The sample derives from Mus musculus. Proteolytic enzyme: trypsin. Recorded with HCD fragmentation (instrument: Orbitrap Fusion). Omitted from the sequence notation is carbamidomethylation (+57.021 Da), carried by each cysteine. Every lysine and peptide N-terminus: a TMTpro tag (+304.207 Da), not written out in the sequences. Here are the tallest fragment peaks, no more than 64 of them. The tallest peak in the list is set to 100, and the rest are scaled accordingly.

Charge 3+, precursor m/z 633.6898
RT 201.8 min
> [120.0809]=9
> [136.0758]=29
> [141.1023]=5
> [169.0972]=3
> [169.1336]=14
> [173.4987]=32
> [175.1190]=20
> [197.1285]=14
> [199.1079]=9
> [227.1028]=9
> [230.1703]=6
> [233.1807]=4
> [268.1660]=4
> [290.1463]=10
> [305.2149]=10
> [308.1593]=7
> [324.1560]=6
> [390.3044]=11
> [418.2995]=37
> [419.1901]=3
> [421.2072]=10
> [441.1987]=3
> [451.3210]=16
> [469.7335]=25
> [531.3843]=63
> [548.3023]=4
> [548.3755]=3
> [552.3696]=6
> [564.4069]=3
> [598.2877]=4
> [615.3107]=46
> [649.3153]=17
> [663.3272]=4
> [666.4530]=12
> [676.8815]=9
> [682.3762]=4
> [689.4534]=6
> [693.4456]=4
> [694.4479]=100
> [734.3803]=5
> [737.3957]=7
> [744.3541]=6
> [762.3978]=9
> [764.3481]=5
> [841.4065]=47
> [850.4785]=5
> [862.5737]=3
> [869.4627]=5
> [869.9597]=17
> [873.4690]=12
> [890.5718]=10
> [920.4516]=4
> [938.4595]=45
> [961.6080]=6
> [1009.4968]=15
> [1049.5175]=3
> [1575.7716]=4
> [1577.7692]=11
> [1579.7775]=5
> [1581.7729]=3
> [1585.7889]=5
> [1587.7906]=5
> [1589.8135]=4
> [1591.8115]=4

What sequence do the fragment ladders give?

Precursor neutral mass is 1898.048 Da (m/z 633.6898, charge state 3+).

The y ions, taken from the C-terminus, build up from water plus a proton (19.018):
y1 175.1190: +156.1012 = R
y2 290.1463: +115.0273 = D
y3 419.1901: +129.0438 = E
y5 615.3107: +196.1206 = a gap that fits P + V (order open)
y6 744.3541: +129.0434 = E
y7 841.4065: +97.0524 = P
y8 938.4595: +97.0530 = P
y9 1009.4968: +71.0373 = A
What remains between the final y ion and the whole peptide (MH+)? 889.56 = a gap, left open

b ladder (N-terminus first), start = proton (1.007):
b1 418.2995: +417.2922 = L/I with the terminal +304.21
b2 531.3843: +113.0848 = L/I
b3 694.4479: +163.0636 = Y
b5 890.5718: +196.1239 = a gap that fits P + V (order open)
b6 961.6080: +71.0362 = A

These singly charged ions give only part of the sequence: LLY<196.1239>APPE<196.1206>EDR. Each L may be isoleucine.

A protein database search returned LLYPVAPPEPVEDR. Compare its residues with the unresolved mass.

PV weighs 196.121, for the gap of 196.1239.
PV weighs 196.121, for the gap of 196.1206.
Calculated mass 1898.047 Da; observed 1898.048 Da.

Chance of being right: 0.99
Ion assignments: b3 at 694.4479 | b2 at 531.3843 | y7 at 841.4065 | y5 at 615.3107 | y8 at 938.4595 | b1 at 418.2995 | imm Y at 136.0758 | y8^2+ at 469.7335 | y1 at 175.1190 | y9 at 1009.4968 | internal-PV at 197.1285 | internal-PV-28 at 169.1336 | a3 at 666.4530 | a1 at 390.3044 | y7^2+ at 421.2072 | y2 at 290.1463 | tag ion at 305.2149 | b5 at 890.5718 | internal-PE at 227.1028 | internal-PE-28 at 199.1079 | y5^2+ at 308.1593 | internal-PPE at 324.1560 | b6 at 961.6080 | y6 at 744.3541 | internal-AP-28 at 141.1023 | y8-18 at 920.4516 | internal-PVA at 268.1660 | y5-17 at 598.2877 | a5 at 862.5737 | y3 at 419.1901 | internal-AP at 169.0972 | internal-PVED at 441.1987
Another precursor seems to contribute: GGDDLGTEIANTLYR (3+, m/z 633.66): b4 at 649.3153 | y6 at 737.3957 | b5 at 762.3978 | y7 at 850.4785